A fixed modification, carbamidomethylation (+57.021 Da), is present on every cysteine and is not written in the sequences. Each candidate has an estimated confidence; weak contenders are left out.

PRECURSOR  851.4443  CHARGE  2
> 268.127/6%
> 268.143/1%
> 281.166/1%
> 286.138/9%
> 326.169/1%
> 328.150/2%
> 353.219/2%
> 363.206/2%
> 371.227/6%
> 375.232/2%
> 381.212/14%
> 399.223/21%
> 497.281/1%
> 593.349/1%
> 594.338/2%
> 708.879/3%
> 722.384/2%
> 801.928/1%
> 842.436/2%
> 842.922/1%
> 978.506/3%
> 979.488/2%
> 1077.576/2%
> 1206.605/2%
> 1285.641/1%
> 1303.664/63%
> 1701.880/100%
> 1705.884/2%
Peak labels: 375.23: y3 | 593.35: y5 | 722.38: y6 | 978.51: y8 | 1077.58: y9 | 1206.61: y10 | 1303.66: y11 | 708.88: y12²⁺ | 286.14: b3 | 399.22: b4 | 1285.64: y11-H2O | 268.13: b3-H2O | 381.21: b4-H2O | 371.23: a4 | 842.44: p-H2O²⁺ | 842.92: p-NH3²⁺ | 1701.88: p | 326.17: internal-PEV
Likeliest peptide: TPSIPEVQQEFASLR
Est. probability: 99%
Modified residues: none | Calculated mass: 1700.8733 Da | Explained intensity: 94% | Backbone bonds with an ion: 8 of 14 | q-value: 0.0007 | Species: Flavobacterium johnsoniae | Precursor neutral mass: 1700.874 Da | Residues whose order the peaks leave open: T1-S3, F11-A12, S13-R15

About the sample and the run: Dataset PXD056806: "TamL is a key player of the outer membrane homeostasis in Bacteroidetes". The material is from Flavobacterium johnsoniae. Digestion protease: trypsin. Data were collected on timsTOF Pro.